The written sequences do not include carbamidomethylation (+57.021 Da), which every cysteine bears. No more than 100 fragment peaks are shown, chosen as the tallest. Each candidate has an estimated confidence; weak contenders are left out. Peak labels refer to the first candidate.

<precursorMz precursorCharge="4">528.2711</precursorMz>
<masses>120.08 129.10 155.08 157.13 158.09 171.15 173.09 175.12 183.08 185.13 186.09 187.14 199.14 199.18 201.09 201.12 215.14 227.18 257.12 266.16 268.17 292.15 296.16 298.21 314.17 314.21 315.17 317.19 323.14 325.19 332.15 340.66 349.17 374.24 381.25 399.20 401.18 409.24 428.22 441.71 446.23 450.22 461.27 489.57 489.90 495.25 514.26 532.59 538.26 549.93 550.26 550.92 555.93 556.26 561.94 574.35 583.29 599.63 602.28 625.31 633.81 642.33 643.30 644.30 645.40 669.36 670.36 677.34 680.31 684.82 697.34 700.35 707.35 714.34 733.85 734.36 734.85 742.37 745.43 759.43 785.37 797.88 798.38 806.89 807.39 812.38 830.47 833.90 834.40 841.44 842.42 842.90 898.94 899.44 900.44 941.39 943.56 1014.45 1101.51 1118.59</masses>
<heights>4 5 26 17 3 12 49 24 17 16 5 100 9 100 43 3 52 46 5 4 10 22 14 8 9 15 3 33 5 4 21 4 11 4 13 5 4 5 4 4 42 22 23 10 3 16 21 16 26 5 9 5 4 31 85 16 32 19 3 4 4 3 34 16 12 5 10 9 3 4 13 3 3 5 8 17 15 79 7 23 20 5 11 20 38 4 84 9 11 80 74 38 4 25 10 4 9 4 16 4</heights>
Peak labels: 175.12 (y1), 317.19 (y3), 446.23 (y4), 583.29 (y5), 292.15 (y5 2+), 697.34 (y6), 349.17 (y6 2+), 798.38 (y7), 899.44 (y8), 450.22 (y8 2+), 1014.45 (y9), 642.33 (y11 2+), 742.37 (y13 2+), 495.25 (y13 3+), 806.89 (y14 2+), 538.26 (y14 3+), 561.94 (y15 3+), 898.94 (y16 2+), 599.63 (y16 3+), 201.09 (b2), 314.17 (b3), 158.09 (y1-NH3), 428.22 (y4-H2O), 680.31 (y6-NH3), 340.66 (y6-NH3 2+), 441.71 (y8-NH3 2+), 633.81 (y11-NH3 2+), 733.85 (y13-NH3 2+), 797.88 (y14-H2O 2+), 833.90 (y15-NH3 2+), 183.08 (b2-H2O), 296.16 (b3-H2O), 409.24 (b4-H2O), 173.09 (a2), 157.13 (AL-CO internal), 185.13 (AL internal), 199.18 (LL-CO internal), 227.18 (LL internal), 298.21 (ALL internal), 514.26 (ERLD internal), 315.17 (b3 M+1), 807.39 (y14 2+ M+1), 834.40 (y15-NH3 2+ M+1), 900.44 (y8 M+1)
Best candidate: EALLAEAERLDTTNHEAAR, probable, 90%
Share of listed intensity explained: 50%
Cleavages seen: 14 of 18
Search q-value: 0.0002
Precursor neutral mass: 2109.055 Da
Order not shown by the fragments: E1-A2, A7-E8, R9-L10

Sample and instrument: The material is from Mycobacterium tuberculosis TBR27. The sample: material: inner membrane domain fraction; medium: Middlebrook 7H9 with OADC. The sample was digested using trypsin. The instrument was Q Exactive.